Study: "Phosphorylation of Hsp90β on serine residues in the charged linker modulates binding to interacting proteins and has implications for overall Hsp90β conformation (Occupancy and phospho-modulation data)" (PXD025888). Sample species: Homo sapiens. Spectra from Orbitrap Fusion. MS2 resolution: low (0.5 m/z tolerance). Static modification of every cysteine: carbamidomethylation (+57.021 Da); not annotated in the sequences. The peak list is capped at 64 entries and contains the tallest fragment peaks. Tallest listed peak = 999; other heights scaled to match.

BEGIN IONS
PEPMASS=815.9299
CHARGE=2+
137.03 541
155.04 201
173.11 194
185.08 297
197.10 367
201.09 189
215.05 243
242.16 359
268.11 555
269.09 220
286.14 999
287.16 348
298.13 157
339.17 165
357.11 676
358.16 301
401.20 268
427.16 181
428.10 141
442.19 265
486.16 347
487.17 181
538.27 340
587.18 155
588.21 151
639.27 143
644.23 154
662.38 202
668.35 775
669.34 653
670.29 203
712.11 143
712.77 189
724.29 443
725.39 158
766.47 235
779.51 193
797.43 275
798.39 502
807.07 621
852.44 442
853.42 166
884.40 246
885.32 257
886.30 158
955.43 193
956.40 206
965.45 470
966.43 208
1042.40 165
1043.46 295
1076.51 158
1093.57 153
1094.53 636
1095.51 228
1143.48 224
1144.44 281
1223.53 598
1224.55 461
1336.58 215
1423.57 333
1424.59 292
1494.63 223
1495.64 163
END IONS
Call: K[Label:13C(6)15N(2)]ASLEELQSVHSER[Label:13C(6)15N(4)]
Match probability: 99%
Mods: a heavy SILAC label on K1 and a heavy SILAC label on R14
Chemical formula: C55[13C]12H113N15[15N]6O25
Precursor mass error: +0.7 ppm
Share of listed intensity explained: 38%
Bonds covered: 11 of 13
Order not fixed by the main ion series: S9-V10, S12-E13
Matched peaks: 1094.53 -> y9 | 807.07 -> precursor-H2O^2 | 1223.53 -> y10 | 965.45 -> y8 | 1224.55 -> y10+i | 724.29 -> y6 | 852.44 -> y7 | 538.27 -> y4 | 1423.57 -> y12 | 185.08 -> y1 | 1424.59 -> y12+i | 401.20 -> y3 | 1095.51 -> y9+i | 1494.63 -> y13 | 1336.58 -> y11 | 966.43 -> y8+i | 779.51 -> b7 | 712.77 -> y12^2 | 427.16 -> y7^2 | 853.42 -> y7+i | 1495.64 -> y13+i | 1076.51 -> b10-NH3 or y9-H2O | 725.39 -> y6+i | 1093.57 -> b10